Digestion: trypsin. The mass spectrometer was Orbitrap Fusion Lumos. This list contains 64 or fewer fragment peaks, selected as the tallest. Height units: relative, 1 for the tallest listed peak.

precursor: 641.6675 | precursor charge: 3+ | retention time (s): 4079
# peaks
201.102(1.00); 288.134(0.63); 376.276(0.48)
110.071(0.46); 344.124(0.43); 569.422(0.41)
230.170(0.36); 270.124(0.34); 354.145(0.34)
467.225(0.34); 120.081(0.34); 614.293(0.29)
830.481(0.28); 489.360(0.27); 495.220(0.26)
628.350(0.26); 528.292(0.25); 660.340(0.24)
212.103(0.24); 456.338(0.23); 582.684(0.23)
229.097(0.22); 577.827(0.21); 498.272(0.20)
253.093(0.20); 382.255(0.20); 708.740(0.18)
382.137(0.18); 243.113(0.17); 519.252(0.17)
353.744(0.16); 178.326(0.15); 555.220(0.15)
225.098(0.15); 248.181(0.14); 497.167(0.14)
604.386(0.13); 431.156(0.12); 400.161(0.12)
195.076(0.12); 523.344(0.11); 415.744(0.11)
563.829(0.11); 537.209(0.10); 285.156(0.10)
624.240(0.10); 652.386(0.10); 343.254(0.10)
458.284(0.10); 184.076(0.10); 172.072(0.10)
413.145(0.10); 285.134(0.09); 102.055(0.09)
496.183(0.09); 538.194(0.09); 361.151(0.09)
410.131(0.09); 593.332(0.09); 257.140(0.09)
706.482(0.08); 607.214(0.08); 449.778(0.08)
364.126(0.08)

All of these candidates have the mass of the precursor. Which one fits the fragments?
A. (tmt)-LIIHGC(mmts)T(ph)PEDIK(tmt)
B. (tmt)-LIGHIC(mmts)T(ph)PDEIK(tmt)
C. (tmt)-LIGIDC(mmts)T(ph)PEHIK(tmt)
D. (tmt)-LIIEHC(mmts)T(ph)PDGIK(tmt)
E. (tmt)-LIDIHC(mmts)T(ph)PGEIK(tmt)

Answer A: (tmt)-LIIHGC(mmts)T(ph)PEDIK(tmt).

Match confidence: secure
Annotated peaks:
ion	m/z
y1	376.276
y2	489.360
y3	604.386
y5	830.481
y5 2+	415.744
b1	343.254
b2	456.338
b3	569.422
b4	706.482
b4 2+	353.744
b5 2+	382.255
b7-H3PO4 2+	498.272
imm. E	102.055
imm. H	110.071
cleaved tag	230.170